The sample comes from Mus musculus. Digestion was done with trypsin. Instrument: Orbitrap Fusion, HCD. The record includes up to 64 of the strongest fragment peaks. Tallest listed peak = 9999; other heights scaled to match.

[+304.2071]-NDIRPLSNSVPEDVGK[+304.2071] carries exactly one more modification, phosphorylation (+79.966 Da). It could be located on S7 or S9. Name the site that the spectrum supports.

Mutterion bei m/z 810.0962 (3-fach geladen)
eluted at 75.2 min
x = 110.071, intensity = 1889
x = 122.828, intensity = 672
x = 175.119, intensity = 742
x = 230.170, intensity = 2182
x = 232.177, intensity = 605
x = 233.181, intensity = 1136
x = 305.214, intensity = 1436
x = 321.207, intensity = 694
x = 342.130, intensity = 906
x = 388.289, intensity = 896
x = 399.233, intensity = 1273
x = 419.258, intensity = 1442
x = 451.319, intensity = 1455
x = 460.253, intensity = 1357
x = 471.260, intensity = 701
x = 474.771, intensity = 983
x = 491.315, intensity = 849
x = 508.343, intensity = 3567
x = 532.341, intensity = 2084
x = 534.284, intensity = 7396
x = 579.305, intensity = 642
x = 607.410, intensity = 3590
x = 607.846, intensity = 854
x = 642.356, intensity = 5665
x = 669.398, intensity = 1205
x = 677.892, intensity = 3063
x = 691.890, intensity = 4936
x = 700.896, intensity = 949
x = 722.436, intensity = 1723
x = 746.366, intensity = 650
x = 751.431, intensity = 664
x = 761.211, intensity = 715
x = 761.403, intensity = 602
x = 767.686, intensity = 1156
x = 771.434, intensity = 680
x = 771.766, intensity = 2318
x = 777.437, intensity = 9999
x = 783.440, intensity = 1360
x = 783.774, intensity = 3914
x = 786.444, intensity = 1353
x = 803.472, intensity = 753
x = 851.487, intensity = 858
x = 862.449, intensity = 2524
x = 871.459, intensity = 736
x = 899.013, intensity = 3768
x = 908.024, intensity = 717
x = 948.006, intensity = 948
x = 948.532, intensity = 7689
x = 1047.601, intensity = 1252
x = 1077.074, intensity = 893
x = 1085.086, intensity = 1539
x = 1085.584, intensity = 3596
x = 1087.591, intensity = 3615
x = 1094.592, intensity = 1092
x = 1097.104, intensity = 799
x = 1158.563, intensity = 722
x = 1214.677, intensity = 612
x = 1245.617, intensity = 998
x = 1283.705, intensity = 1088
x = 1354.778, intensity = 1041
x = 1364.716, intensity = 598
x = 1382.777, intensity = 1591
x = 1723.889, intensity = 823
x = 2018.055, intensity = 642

The site is S9, and the peptide is written [+304.2071]-NDIRPLSNS[+79.9663]VPEDVGK[+304.2071]. b8 2+ at 607.846 and b8 at 1214.677: consistent with S9, not with S7.

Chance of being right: 0.95
Matched peaks: 305.21: cleaved tag, 342.13: int PED, 419.26: b1, 451.32: y1, 474.77: y6 2+, 491.32: y2-NH3, 508.34: y2, 534.28: b2, 607.41: y3, 607.85: b8 2+, 642.36: b9-H3PO4 2+, 691.89: b10-H3PO4 2+, 722.44: y4, 777.44: prec-H3PO4 3+, 786.44: b4-NH3, 803.47: b4, 851.49: y5, 862.45: b13-H3PO4 2+, 899.01: y14-H3PO4 2+, 948.01: y14 2+, 948.53: y6, 1047.60: y7, 1214.68: b8, 1283.71: b9-H3PO4, 1382.78: b10-H3PO4, 1723.89: b13-H3PO4